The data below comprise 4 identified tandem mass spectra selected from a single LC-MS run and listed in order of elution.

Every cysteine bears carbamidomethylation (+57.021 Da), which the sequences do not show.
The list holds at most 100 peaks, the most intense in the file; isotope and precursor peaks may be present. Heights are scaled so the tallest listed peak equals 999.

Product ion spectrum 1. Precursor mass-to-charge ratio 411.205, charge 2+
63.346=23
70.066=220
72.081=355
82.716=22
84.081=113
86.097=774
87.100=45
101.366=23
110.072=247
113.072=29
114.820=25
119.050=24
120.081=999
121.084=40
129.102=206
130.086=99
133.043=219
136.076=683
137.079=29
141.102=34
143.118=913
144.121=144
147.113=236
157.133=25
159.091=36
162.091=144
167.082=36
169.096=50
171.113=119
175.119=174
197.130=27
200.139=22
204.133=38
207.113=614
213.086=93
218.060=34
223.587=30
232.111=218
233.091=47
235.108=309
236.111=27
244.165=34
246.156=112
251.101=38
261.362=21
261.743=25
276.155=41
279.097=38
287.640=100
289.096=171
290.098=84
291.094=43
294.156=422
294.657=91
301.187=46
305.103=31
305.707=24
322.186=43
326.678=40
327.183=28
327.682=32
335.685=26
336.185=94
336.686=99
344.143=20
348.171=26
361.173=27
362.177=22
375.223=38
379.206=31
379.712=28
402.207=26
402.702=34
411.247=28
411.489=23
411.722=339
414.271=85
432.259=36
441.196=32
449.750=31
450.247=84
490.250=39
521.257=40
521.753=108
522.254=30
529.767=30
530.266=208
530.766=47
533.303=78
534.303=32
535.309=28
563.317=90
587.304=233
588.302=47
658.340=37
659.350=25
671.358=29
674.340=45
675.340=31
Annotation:
  70.066 Imm-P
  72.081 Imm-V
  84.081 Imm-K-NH3
  120.081 Imm-F
  121.084 Imm-F isotope
  129.102 y(1)-H2O
  130.086 y(1)-NH3
  147.113 y(1)
  207.113 a(2)
  235.108 b(2)
  236.111 b(2) isotope
  276.155 y(2)
  294.156 y(5)++
  294.657 y(5)++ isotope
  344.143 int DVE
  375.223 y(3)
  441.196 int PDVE
  490.250 y(4)
  587.304 y(5)
  588.302 y(5) isotope
  674.340 y(6)
  675.340 y(6) isotope
Candidates, best first:
1. FSPDVEK [0.99]
Modified residues: none; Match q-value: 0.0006

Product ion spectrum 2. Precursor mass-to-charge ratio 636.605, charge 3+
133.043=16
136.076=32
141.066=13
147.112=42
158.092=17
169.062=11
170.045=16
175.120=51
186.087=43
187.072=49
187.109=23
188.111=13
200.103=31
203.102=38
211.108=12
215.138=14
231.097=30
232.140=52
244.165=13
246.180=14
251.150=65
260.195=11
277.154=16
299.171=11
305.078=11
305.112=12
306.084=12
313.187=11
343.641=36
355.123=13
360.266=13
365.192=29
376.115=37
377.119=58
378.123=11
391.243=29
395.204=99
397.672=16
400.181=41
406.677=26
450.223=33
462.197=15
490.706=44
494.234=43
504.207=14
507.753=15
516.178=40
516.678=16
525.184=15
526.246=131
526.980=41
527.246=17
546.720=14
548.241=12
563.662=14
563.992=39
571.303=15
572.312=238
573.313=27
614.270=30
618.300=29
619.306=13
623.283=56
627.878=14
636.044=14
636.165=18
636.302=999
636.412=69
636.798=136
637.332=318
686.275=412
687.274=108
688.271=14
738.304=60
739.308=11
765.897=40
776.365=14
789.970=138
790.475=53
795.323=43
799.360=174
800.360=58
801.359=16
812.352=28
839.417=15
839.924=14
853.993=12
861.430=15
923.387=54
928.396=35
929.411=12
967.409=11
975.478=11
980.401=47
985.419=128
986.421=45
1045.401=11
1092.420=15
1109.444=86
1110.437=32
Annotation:
  133.043 Imm-C(cam)
  136.076 Imm-Y
  158.092 y(1)-NH3
  169.062 int GE-H2O
  175.120 y(1)
  186.087 int GQ
  187.072 int GE
  232.140 y(2)
  251.150 b(2)
  343.641 y(5)++
  365.192 b(3)
  395.204 y(3)
  400.181 y(6)++
  462.197 b(8)++
  490.706 b(9)++
  494.234 b(4)
  526.246 y(4)
  527.246 y(4) isotope
  546.720 b(10)-NH3++
  548.241 y(9)-H2O++
  623.283 b(5)
  686.275 y(5)
  687.274 y(5) isotope
  738.304 b(6)
  739.308 b(6) isotope
  795.323 b(7)
  799.360 y(6)
  800.360 y(6) isotope
  801.359 y(6) 2nd isotope
  923.387 b(8)
  928.396 y(7)
  967.409 y(8)-H2O
  980.401 b(9)
  985.419 y(8)
  986.421 y(8) isotope
  1092.420 b(10)-NH3
  1109.444 b(10)
Candidates, best first:
1. IHNEEDGQGEICMYGR [0.99]
Modified residues: only the fixed ones; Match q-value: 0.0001

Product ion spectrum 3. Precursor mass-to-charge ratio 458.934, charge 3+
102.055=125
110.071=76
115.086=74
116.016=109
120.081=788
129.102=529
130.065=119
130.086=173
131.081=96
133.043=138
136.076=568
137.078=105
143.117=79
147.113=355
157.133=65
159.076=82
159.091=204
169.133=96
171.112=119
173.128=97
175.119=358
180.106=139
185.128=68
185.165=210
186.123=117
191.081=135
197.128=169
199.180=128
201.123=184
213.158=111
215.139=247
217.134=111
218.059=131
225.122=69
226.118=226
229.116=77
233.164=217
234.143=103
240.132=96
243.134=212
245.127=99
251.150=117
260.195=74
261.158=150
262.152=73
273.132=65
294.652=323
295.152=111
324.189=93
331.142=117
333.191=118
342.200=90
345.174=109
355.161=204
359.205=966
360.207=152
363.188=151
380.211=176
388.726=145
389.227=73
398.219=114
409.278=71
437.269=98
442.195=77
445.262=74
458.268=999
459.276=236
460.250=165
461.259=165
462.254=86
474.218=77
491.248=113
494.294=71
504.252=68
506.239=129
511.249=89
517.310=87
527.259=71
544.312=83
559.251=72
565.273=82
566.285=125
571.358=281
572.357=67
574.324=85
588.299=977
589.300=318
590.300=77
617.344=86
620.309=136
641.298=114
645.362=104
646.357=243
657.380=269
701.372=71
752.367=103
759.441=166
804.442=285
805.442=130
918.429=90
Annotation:
  120.081 Imm-F
  143.117 a(2)
  171.112 b(2)
  175.119 y(1)
  180.106 y(3)++
  245.127 y(2)-NH3
  262.152 y(2)
  359.205 y(3)
  360.207 y(3) isotope
  506.239 int PFNF
  571.358 y(5)
  572.357 y(5) isotope
  657.380 b(6)
  804.442 b(7)
  805.442 b(7) isotope
Candidates, best first:
1. LGKPFNFIVPSR [0.99]
Modified residues: none; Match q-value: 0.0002
Probably mixed in: ELVIGCLPQESK/3 at m/z 458.24, with y(1) 147.113, y(2) 234.143, b(2) 243.134, b(3) 342.200, y(3) 363.188, y(4) 491.248, y(5) 588.299

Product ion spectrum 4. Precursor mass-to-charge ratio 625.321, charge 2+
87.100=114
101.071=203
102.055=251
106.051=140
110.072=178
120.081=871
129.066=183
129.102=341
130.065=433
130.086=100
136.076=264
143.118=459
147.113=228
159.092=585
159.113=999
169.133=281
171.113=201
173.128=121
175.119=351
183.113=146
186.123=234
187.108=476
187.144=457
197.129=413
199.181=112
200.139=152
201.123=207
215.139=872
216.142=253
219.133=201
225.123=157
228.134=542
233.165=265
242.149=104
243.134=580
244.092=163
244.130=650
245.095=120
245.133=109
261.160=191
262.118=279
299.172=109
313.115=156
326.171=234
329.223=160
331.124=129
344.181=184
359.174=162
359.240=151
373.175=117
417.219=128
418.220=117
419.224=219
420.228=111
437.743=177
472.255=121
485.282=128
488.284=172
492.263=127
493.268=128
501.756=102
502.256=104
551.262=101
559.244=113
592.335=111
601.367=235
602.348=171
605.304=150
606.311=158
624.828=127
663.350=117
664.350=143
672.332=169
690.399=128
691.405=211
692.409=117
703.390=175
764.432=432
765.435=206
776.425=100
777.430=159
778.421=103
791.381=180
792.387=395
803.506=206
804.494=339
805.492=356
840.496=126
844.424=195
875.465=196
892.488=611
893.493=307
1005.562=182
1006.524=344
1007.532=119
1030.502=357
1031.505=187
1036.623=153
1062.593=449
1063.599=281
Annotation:
  120.081 Imm-F
  159.092 Imm-W
  175.119 y(1)
  187.108 a(2)
  359.240 y(3)
  602.348 y(5)
  703.390 y(6)
Candidates, best first:
1. VDFNATWGAIR [0.90]
Modified residues: none; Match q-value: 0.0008
Probably mixed in: SVGIQYLEAIR/2 at m/z 624.85, with b(3) 244.130, y(4) 488.284, y(5) 601.367, y(6) 764.432, y(7) 892.488, y(9) 1062.593

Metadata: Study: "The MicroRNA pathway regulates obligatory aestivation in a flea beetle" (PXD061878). Species of origin: Psylliodes chrysocephalus. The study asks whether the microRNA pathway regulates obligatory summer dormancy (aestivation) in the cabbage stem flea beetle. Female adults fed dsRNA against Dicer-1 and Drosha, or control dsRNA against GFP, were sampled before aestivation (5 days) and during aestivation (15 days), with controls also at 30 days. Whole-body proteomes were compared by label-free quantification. Conditions of this sample: material: whole body, adult females (pool of 4). Enzyme used for proteolysis: trypsin. Instrument: Q Exactive; fragmentation: HCD.